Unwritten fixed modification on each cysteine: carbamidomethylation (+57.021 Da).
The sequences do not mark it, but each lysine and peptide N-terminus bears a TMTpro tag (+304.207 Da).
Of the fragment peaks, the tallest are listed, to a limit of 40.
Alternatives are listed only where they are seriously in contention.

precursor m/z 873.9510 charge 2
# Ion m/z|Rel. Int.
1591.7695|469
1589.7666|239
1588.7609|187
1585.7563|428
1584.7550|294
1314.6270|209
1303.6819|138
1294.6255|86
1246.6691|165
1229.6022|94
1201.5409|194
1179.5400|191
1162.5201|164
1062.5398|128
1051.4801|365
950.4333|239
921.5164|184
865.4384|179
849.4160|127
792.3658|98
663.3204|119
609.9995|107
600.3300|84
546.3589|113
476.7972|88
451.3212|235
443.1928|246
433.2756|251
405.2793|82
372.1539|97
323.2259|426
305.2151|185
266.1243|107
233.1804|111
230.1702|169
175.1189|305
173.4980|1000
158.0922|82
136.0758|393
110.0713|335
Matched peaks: y(1) +R (175.1189), y(9) (1201.5409), y(10) +I (1314.6270), b(1) +Q (433.2756), b(2) +I (546.3589), y(1)-17 (158.0922), a(1) (405.2793), parent-17^2 (865.4384), immonium Y (136.0758), tag ion (305.2151)
Best match: QINCFNTNYLR
Confidence: highly likely, 90%
Mods: only the fixed ones
Formula: C70[13C]7H120N20[15N]2O22S
Monoisotopic mass: 1745.8844 Da
Error: +1.8 ppm
Share of listed intensity explained: 23%
Residues the ladder does not order: N3-L10

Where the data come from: The sample is from Mus musculus. Enzyme: trypsin. For these measurements the instrument was Orbitrap Fusion and fragmentation was done by HCD.